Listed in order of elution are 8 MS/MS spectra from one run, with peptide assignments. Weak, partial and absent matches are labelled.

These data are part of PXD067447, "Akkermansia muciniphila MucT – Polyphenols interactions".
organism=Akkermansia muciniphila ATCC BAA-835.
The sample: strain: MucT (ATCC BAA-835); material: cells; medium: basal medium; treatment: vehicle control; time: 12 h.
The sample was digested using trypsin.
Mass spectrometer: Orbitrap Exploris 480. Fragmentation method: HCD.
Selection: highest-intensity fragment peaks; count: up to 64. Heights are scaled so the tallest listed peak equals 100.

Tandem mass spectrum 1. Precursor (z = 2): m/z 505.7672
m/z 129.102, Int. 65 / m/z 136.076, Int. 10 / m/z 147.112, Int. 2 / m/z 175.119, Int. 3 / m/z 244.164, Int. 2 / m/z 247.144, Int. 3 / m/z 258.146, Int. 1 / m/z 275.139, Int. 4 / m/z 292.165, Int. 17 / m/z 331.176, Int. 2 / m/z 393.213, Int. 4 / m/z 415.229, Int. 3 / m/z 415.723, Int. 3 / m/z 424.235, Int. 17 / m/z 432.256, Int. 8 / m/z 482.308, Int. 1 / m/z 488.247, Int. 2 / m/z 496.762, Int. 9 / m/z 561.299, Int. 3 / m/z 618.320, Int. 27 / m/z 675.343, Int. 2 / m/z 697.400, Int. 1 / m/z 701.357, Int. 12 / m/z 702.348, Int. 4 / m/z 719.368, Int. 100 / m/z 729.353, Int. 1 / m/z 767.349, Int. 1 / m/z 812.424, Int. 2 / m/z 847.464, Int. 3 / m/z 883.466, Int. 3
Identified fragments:
175.119 y1
432.256 y4
561.299 y5
618.320 y6
719.368 y7
847.464 y8
424.235 y8++
292.165 b2
393.213 b3
415.229 y4-NH3
701.357 y7-H2O
415.723 y8-NH3++
275.139 b2-NH3
496.762 p-H2O++
258.146 int. GSL
136.076 imm. Y
Interpretation: YKTGEGSLR (confident, 99%)
Chemical formula: C43H71N13O15; Precursor error: +0.6 ppm; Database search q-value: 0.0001; Neutral mass: 1009.520 Da; Order taken from the database: G6-L8

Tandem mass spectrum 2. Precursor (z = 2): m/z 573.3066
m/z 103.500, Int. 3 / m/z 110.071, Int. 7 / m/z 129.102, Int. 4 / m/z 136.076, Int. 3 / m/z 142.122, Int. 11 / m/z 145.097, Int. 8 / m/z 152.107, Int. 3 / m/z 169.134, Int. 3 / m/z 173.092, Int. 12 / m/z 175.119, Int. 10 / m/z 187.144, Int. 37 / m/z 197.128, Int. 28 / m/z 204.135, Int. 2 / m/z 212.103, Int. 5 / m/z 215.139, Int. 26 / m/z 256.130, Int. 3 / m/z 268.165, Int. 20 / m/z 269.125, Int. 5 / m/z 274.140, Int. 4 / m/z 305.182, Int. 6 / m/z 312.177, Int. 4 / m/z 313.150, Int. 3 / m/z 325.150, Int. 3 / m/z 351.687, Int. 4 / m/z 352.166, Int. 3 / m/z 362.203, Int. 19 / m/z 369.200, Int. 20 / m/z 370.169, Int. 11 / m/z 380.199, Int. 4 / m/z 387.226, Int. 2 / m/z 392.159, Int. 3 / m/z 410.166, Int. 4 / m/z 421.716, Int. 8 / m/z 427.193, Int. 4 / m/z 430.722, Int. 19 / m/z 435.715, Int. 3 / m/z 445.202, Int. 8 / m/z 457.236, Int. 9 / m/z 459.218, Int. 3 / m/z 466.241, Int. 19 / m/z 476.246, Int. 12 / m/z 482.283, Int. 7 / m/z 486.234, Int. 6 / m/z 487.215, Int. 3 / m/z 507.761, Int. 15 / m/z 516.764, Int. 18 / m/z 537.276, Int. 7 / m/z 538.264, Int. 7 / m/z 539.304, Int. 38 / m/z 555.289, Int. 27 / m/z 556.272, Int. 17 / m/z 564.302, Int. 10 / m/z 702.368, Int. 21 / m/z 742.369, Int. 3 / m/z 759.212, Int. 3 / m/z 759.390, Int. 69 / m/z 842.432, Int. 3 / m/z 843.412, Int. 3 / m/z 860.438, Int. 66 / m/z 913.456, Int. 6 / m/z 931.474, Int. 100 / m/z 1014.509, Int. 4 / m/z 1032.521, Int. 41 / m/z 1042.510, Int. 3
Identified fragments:
175.119 y1
312.177 y2
369.200 y3
482.283 y4
539.304 y5
702.368 y6
351.687 y6++
759.390 y7
380.199 y7++
860.438 y8
430.722 y8++
931.474 y9
466.241 y9++
1032.521 y10
516.764 y10++
215.139 b2
387.226 b4
742.369 y7-NH3
842.432 y8-H2O
843.412 y8-NH3
421.716 y8-H2O++
913.456 y9-H2O
457.236 y9-H2O++
1014.509 y10-H2O
507.761 y10-H2O++
197.128 b2-H2O
268.165 b3-H2O
187.144 a2
564.302 p-H2O++
145.097 int. TA-CO
173.092 int. TA
256.130 int. TAT-H2O
274.140 int. TAT
110.071 imm. H
136.076 imm. Y
Interpretation: ITATGYGIGHR (confident, 99%)
Chemical formula: C50H80N16O15; Precursor error: -0.2 ppm; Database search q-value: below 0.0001; Neutral mass: 1144.599 Da; Order taken from the database: none

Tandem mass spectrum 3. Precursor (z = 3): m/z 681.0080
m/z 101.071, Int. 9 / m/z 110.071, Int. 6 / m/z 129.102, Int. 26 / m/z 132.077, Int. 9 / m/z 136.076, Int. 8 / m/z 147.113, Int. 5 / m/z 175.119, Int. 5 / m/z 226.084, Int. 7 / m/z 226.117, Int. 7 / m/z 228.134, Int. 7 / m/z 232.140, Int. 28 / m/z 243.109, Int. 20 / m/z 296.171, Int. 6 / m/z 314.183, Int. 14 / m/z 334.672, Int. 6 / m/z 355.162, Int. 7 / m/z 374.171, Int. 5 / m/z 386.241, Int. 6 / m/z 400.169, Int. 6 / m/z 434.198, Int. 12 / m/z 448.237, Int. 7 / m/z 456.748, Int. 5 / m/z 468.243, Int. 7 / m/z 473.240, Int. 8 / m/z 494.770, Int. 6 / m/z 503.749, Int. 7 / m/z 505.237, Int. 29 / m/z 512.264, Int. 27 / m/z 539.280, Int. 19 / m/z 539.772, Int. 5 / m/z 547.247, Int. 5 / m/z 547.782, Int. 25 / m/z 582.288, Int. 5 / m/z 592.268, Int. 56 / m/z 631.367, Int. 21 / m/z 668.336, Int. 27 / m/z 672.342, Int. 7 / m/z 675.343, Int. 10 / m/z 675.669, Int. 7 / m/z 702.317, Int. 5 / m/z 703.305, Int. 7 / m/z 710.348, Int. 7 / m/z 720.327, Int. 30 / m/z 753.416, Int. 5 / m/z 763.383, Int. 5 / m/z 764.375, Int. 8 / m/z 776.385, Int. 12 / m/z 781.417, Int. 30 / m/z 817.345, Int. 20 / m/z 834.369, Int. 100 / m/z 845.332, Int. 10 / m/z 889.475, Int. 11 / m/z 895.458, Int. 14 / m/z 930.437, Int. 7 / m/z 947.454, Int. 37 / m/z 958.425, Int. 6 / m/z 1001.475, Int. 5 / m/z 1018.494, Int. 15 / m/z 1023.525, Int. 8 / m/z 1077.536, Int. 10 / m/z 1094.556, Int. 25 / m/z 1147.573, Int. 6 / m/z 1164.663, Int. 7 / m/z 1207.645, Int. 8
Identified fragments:
175.119 y1
232.140 y2
434.198 y4
505.237 y5
592.268 y6
720.327 y7
834.369 y8
947.454 y9
1018.494 y10
314.183 b3
668.336 b6
334.672 b6++
781.417 b7
895.458 b8
448.237 b8++
1023.525 b9
512.264 b9++
1094.556 b10
547.782 b10++
1207.645 b11
702.317 y7-H2O
703.305 y7-NH3
817.345 y8-NH3
226.117 b2-NH3
296.171 b3-H2O
503.749 b9-NH3++
1077.536 b10-NH3
228.134 int. IN
243.109 int. NQ
355.162 int. PQE
468.243 int. PQEI
582.288 int. PQEIN
710.348 int. PQEINQ
101.071 imm. Q
Interpretation: KNAPQEINQAINQSASDGR (confident, 99%)
Chemical formula: C82H137N29O32; Precursor error: +1.8 ppm; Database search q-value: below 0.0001; Neutral mass: 2040.002 Da; Order taken from the database: K1-A3, P4-E6, S16-D17

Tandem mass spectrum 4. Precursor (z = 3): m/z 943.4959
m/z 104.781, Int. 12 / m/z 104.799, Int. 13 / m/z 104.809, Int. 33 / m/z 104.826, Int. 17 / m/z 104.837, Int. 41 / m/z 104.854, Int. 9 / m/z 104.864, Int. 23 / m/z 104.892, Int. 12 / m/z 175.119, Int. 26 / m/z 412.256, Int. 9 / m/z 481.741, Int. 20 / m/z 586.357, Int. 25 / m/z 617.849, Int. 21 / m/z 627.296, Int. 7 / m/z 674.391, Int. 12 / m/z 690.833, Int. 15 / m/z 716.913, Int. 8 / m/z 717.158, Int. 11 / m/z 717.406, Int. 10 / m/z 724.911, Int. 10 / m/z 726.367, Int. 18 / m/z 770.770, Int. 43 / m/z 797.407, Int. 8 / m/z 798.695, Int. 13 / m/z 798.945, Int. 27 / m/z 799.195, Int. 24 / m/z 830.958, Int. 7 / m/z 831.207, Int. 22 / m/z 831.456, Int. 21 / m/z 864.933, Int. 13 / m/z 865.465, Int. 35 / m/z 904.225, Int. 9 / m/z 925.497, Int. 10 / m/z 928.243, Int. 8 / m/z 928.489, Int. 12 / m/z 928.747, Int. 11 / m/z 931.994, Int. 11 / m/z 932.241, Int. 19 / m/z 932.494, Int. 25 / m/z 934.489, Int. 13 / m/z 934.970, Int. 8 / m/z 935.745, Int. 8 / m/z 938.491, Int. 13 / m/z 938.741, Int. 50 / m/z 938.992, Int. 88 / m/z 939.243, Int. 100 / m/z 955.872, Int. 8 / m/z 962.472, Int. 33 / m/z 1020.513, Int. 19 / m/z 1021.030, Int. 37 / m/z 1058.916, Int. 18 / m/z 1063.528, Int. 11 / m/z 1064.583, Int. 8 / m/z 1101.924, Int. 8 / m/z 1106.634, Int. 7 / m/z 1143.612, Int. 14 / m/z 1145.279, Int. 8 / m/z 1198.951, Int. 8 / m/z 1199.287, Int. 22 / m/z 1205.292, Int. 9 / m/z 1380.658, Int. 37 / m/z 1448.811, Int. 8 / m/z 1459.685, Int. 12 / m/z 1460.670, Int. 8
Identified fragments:
175.119 y1
962.472 y8
481.741 y8++
1063.528 y9
1380.658 y12
690.833 y12++
1106.634 b10
617.849 b11++
674.391 b12++
1448.811 b13
724.911 b13++
925.497 b17-NH3++
Interpretation: TKTLQHQGLVQITPGYTPPEFYPGR (fairly confident, 90%)
Chemical formula: C130H198N34O37; Precursor error: +0.1 ppm; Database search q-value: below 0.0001; Neutral mass: 2827.466 Da; Order taken from the database: T1-V10, P14-Y16, P18-G24

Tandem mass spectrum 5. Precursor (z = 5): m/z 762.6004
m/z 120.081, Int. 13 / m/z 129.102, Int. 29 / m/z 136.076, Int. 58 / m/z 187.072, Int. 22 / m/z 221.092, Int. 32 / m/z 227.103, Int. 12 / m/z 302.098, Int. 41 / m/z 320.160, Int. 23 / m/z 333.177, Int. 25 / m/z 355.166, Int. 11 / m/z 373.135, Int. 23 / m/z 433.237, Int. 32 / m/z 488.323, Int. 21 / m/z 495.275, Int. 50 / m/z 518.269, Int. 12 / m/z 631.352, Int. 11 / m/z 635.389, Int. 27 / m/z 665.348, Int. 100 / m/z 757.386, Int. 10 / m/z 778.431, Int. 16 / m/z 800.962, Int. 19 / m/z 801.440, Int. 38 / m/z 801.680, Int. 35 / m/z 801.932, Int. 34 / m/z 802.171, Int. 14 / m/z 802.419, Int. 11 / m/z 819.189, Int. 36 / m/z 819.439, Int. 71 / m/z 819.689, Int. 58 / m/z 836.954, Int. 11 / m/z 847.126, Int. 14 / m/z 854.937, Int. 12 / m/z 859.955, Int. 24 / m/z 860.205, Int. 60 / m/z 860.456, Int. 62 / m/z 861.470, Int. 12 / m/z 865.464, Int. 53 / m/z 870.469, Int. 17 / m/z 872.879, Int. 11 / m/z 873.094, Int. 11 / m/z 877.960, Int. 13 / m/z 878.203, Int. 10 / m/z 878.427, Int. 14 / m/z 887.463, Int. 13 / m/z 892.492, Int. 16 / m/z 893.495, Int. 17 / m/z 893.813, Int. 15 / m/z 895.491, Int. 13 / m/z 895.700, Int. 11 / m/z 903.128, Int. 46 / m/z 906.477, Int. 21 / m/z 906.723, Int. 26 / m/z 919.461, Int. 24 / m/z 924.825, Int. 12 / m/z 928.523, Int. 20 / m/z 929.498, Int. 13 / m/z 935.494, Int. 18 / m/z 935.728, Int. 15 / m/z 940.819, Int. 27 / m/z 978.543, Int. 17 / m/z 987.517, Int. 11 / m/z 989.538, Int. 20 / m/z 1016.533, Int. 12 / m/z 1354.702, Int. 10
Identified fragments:
488.323 y4
635.389 y5
892.492 y7
989.538 y8
495.275 y8++
854.937 b16++
919.461 b17++
903.128 b25+++
940.819 b26+++
120.081 imm. F
893.495 y7 13C
Interpretation: SSILSKPVDVHMGELDELSSSRPLEIPEQFSIIR (tentative, 60%)
Neutral mass: 3807.966 Da

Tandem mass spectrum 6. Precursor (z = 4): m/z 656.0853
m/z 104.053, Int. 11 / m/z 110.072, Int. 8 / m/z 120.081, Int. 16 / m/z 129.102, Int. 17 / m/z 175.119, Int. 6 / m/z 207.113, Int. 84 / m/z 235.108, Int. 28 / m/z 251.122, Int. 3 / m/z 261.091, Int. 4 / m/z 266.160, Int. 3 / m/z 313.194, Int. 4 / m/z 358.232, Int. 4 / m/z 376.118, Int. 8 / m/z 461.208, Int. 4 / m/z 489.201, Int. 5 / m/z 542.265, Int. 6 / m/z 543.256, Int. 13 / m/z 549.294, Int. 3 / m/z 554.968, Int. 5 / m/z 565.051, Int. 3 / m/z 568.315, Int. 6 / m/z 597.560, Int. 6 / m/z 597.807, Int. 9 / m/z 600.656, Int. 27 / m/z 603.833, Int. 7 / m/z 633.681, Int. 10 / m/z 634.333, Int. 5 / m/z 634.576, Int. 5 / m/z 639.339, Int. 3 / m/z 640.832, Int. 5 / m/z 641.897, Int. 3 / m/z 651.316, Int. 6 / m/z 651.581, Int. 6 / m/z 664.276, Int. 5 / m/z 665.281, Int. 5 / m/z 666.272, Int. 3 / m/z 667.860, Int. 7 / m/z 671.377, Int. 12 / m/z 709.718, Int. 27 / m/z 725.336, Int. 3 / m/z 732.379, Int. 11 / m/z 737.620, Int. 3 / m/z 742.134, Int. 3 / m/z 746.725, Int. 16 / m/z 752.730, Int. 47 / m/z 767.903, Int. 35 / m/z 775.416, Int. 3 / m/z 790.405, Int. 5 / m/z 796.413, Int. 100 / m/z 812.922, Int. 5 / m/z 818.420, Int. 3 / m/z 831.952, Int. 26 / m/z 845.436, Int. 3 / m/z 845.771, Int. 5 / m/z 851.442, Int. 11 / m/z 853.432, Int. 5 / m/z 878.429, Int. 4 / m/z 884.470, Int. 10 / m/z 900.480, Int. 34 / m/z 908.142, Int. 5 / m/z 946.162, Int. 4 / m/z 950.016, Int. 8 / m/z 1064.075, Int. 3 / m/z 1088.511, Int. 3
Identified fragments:
175.119 y1
358.232 y6++
568.315 y10++
603.833 y11++
667.860 y12++
732.379 y13++
767.903 y14++
831.952 y15++
554.968 y15+++
900.480 y16++
600.656 y16+++
950.016 y17++
633.681 y17+++
671.377 y18+++
1064.075 y19++
709.718 y19+++
752.730 y20+++
796.413 y21+++
597.560 y21++++
845.436 y22+++
235.108 b2
207.113 a2
651.581 p-H2O++++
261.091 int. ME
266.160 int. HK
376.118 int. MED
489.201 int. MEDL
104.053 imm. M
110.072 imm. H
120.081 imm. F
597.807 y21++++ 13C
845.771 y22+++ 13C
Interpretation: SFMEDLVHKAEQAGYAETLLGRR (confident, 99%)
Chemical formula: C114H181N33O36S; Precursor error: +2.0 ppm; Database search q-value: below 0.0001; Neutral mass: 2620.312 Da; Order taken from the database: G14-E17, T18-R22

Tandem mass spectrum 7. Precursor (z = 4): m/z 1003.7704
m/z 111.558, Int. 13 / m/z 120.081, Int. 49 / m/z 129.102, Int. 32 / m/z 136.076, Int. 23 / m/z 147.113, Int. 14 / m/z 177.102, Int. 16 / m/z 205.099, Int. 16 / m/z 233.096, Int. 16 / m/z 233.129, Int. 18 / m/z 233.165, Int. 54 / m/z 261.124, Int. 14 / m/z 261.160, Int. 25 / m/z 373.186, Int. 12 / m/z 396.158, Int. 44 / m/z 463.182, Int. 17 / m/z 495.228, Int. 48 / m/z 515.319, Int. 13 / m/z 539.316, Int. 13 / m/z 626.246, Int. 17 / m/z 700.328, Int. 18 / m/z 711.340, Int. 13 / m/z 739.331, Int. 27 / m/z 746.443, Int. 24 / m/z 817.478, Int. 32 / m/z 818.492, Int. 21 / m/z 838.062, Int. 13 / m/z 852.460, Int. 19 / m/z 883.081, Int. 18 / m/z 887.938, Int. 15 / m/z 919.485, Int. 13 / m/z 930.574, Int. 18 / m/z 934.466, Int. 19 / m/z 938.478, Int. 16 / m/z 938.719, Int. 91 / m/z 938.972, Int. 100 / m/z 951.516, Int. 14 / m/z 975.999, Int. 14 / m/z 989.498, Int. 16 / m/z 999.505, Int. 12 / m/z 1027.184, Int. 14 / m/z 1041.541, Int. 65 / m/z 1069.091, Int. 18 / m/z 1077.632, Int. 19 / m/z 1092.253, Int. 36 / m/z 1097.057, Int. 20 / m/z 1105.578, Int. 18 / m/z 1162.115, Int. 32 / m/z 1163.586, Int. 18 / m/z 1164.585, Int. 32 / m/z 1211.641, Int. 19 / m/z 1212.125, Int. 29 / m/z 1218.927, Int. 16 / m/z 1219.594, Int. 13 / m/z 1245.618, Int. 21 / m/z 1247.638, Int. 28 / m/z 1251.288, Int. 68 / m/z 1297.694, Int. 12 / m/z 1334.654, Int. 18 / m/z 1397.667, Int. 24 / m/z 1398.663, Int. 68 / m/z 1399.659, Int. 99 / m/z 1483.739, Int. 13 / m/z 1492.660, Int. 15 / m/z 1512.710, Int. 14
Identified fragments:
147.113 y1
919.485 y16++
1041.541 y18++
1105.578 y19++
1162.115 y20++
1211.641 y21++
205.099 b2
463.182 b4
626.246 b5
739.331 b6
129.102 y1-H2O
1097.057 y19-NH3++
177.102 a2
711.340 a6
999.505 p-NH3++++
373.186 int. QPF
539.316 int. PTVQL
120.081 imm. F
136.076 imm. Y
Interpretation: GFEEYLPTVQLQNAVLQPFQVTNTMNKFDVNVVTK (fairly confident, 90%)
Chemical formula: C182H283N45O55S; Precursor error: +1.8 ppm; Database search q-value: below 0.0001; Neutral mass: 4011.052 Da; Order taken from the database: G1-F2, P7-A14, P18-F19, Q20-T34

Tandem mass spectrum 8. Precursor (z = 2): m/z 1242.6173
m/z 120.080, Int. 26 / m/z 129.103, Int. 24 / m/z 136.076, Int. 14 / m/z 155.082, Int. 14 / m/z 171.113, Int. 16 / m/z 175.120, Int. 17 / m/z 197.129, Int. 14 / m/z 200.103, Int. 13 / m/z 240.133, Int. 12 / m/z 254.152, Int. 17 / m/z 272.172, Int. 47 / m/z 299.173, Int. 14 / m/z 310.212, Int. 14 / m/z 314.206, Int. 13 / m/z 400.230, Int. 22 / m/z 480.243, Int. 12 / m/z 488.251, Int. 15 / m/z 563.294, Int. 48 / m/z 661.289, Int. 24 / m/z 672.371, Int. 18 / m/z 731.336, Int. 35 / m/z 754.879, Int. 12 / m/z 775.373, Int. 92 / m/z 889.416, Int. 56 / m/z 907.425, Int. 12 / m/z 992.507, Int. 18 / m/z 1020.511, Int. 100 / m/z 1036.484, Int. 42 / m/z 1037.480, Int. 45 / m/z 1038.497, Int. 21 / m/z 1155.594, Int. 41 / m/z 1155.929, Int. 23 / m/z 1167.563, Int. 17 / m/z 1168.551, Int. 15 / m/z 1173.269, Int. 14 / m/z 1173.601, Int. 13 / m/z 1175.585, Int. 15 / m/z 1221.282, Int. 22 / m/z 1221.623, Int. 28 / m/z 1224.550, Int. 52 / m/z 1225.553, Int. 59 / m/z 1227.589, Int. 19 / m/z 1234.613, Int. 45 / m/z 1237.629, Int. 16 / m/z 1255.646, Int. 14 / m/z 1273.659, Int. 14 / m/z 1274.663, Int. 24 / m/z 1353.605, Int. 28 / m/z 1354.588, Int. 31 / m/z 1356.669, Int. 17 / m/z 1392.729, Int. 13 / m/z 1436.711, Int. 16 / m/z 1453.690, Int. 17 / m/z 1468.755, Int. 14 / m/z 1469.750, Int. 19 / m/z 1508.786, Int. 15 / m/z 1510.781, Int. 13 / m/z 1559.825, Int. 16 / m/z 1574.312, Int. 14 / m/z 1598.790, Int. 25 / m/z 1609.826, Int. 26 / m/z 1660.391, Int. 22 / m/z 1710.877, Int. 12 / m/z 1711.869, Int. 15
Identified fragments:
480.243 y4
1468.755 y13
1710.877 y15
661.289 b6
129.103 y1-H2O
1221.623 y11-NH3
120.080 imm. F
1469.750 y13 13C
1711.869 y15 13C
Interpretation: MDAETLLLETEESMLKAVDFAK (tentative, 60%) or M[+15.9949]QVTGQITPDAGGYFSINRKER (doubtful, 15%)
More than one sequence is compatible with the scan.
Neutral mass: 2483.220 Da